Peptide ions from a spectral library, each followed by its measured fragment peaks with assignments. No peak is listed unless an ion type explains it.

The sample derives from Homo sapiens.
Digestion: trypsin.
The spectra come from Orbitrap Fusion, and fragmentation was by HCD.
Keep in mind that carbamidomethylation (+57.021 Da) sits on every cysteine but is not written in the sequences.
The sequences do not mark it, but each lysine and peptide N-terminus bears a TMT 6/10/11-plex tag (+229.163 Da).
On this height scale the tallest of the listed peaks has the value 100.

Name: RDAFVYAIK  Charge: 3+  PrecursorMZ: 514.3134
376.275:100 = y1,136.076:96 = Imm-Y,489.360:67 = y2,560.397:61 = y3,
251.152:57 = b2^2+,360.205:39 = b4^2+,723.457:39 = y4,491.271:37 = b6^2+,
702.376:35 = b4-NH3,409.740:35 = b5^2+,230.170:33 = tag ion,555.305:31 = b3-NH3,
719.401:30 = b4,120.081:29 = Imm-F,790.482:28 = a5,818.478:24 = b5,
691.404:21 = a4,526.788:18 = b7^2+,801.446:16 = b5-NH3,981.544:16 = b6,
484.272:14 = b2-NH3,286.672:14 = b3^2+,1052.569:13 = b7,1024.578:12 = a7,
822.527:7 = y5,572.334:6 = b3,1137.654:6 = y8-H2O,386.270:5 = b1,
501.299:5 = b2,193.640:4 = b1^2+
Assignment confidence: confident, 99%